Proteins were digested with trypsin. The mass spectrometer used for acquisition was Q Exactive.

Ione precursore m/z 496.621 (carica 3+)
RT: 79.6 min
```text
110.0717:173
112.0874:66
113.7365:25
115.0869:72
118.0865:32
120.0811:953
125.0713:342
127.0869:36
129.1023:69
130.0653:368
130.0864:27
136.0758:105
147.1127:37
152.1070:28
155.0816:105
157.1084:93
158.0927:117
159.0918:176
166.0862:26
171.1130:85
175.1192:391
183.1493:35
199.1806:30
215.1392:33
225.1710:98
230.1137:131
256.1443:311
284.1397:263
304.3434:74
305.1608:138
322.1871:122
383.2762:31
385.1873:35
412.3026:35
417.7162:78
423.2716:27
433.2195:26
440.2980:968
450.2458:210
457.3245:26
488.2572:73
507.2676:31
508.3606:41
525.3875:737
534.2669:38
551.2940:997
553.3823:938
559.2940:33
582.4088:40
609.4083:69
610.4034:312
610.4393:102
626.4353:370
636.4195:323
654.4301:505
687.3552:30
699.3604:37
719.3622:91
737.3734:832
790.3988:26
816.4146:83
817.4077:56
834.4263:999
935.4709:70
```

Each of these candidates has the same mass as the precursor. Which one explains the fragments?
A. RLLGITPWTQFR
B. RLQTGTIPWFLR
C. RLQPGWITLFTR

A, sequence RLLGITPWTQFR. Match counts for b and y ions: 12 for A, 1 for B and 1 for C.

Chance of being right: 0.99
Peak annotations:
m/z 112.0874: immonium R-17
m/z 120.0811: immonium F
m/z 127.0869: b2-17^2+
m/z 157.1084: y1-18
m/z 158.0927: y1-17
m/z 159.0918: immonium W
m/z 171.1130: internal LG
m/z 175.1192: y1
m/z 215.1392: internal IT
m/z 230.1137: internal TQ
m/z 256.1443: internal PW-28
m/z 284.1397: internal PW
m/z 305.1608: y2-17
m/z 322.1871: y2
m/z 383.2762: b3
m/z 385.1873: internal TPW
m/z 412.3026: a4
m/z 417.7162: y6^2+
m/z 423.2716: b4-17
m/z 433.2195: y3-17
m/z 440.2980: b4
m/z 450.2458: y3
m/z 525.3875: a5
m/z 534.2669: y4-17
m/z 551.2940: y4
m/z 553.3823: b5
m/z 626.4353: a6
m/z 636.4195: b6-18
m/z 654.4301: b6
m/z 719.3622: y5-18
m/z 737.3734: y5
m/z 816.4146: y6-18
m/z 834.4263: y6
m/z 935.4709: y7